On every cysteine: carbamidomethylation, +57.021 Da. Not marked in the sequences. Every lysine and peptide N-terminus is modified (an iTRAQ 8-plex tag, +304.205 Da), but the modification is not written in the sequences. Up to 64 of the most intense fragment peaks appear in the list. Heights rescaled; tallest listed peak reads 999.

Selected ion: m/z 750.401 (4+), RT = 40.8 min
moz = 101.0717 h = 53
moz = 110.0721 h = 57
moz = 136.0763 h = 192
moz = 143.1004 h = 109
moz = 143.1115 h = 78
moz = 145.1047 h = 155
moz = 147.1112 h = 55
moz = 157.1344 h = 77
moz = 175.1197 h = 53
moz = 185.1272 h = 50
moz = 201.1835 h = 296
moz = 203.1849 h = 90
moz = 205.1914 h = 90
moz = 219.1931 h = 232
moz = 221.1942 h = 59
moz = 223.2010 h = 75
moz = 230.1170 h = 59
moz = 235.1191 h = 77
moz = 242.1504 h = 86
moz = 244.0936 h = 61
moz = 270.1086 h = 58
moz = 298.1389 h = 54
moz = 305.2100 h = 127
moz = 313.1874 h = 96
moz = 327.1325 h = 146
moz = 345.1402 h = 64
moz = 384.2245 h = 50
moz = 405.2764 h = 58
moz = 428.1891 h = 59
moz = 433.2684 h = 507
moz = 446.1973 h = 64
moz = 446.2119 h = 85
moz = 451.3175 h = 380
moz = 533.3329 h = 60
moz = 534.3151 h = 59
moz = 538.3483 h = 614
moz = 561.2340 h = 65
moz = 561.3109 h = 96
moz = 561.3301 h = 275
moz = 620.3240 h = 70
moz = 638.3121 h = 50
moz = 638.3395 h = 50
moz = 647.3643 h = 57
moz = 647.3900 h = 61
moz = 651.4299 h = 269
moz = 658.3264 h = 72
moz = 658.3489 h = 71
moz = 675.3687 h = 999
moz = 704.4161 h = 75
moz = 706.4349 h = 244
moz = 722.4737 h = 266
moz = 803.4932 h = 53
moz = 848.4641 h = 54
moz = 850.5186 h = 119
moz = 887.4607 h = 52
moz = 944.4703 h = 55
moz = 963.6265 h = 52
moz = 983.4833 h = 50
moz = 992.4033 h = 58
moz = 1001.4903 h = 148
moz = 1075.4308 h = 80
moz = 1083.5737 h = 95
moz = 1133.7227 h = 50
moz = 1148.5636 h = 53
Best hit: QQNPNGGFSSTQDTVVALQALSK (probable, 90%)
PTMs: only the fixed ones | Molecular formula: C115[13C]14H212N36[15N]2O43 | Explained intensity: 55% | Bonds covered: 10 of 22 | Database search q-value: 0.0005 | Organism: Felis catus
Peak identities: 101.07 (imm Q) | 157.13 (int AL-CO) | 185.13 (int AL) | 242.15 (int LQ) | 244.09 (int QD) | 305.21 (tag ion) | 313.19 (int ALQ) | 345.14 (int TQD) | 384.22 (int ALQA) | 405.28 (a(1)) | 433.27 (b(1)) | 451.32 (y(1)) | 533.33 (a(2)) | 538.35 (y(2)) | 561.33 (b(2)) | 647.39 (a(3)) | 651.43 (y(3)) | 658.35 (b(3)-NH3) | 675.37 (b(3)) | 722.47 (y(4)) | 850.52 (y(5)) | 963.63 (y(6)) | 983.48 (b(7)-NH3) | 1133.72 (y(8))

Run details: Source species: Felis catus. The sample: time: 7 days post-infection. Peptides were produced with trypsin as the protease. Note that the instrument was TripleTOF 5600.